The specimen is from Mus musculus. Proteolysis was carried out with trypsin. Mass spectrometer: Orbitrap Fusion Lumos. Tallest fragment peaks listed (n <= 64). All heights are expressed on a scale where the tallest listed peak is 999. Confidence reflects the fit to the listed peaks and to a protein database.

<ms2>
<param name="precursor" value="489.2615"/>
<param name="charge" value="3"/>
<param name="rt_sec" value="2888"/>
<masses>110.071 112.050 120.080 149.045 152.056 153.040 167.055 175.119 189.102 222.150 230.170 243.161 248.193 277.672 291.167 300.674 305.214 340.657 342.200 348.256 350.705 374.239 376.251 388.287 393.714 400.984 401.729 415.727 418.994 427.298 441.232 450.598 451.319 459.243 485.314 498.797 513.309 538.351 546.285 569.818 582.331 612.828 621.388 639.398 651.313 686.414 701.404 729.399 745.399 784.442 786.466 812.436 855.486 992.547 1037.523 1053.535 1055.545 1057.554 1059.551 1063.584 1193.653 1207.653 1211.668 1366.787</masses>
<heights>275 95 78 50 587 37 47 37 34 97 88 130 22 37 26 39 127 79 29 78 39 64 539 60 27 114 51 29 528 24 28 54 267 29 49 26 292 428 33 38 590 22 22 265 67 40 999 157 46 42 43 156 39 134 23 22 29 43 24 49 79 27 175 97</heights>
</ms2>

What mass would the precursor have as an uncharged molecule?
Neutral mass = 3 × (m/z − 1.00728) = 1464.763 Da.

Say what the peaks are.
mz,ion
451.319,y1 +K(+304.21)
538.351,y2 +S
639.398,y3 +T
786.466,y4 +F
376.251,b1 +(+304.21)-A
513.309,b2 +H
340.657,b3^2+ +S(+79.97)
621.388,y3-18
855.486,y5-98
992.547,y6-98
582.331,b3-98
729.399,b4-98
415.727,b5-98^2+
459.243,b6-98^2+
348.256,a1
485.314,a2
110.071,immonium H
120.080,immonium F
305.214,tag ion

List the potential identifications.
(+304.21)-AHS(+79.97)FTSK(+304.21) [99%]

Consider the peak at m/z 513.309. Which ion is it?
Identity of m/z 513.309: b2 - the first 2 residues (AH), charge 1+.

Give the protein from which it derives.
SH3 domain-binding protein 2 (Sh3bp2, Q06649), residues 223 to 229.

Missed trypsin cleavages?
None present.

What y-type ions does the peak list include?
y1, y2, y3 and y4.